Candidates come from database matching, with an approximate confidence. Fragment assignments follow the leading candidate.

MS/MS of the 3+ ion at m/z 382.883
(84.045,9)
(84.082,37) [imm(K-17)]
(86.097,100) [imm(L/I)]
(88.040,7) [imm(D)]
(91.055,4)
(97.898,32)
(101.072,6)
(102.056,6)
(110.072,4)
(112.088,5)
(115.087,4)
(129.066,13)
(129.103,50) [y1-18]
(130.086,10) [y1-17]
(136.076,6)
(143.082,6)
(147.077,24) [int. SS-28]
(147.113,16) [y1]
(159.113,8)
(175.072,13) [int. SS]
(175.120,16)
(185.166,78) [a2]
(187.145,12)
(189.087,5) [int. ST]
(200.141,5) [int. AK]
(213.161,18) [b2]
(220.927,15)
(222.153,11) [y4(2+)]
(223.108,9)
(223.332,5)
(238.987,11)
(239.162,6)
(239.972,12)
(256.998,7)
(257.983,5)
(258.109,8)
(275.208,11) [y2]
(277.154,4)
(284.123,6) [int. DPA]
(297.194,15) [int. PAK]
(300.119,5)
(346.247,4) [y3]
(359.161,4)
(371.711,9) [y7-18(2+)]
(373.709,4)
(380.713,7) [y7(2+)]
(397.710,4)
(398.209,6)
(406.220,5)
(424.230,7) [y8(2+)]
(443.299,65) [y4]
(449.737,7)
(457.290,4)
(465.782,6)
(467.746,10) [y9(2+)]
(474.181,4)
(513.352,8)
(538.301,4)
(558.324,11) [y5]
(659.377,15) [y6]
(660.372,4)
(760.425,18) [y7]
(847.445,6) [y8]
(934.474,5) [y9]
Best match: LVSSTTDPAKK (99%)
Bond coverage: 9 of 10; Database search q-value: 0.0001; Precursor neutral mass: 1145.627 Da

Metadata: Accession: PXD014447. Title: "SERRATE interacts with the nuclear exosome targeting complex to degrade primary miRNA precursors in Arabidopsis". This one is from Arabidopsis thaliana. Protease used: trypsin. The peptides were measured on Q Exactive.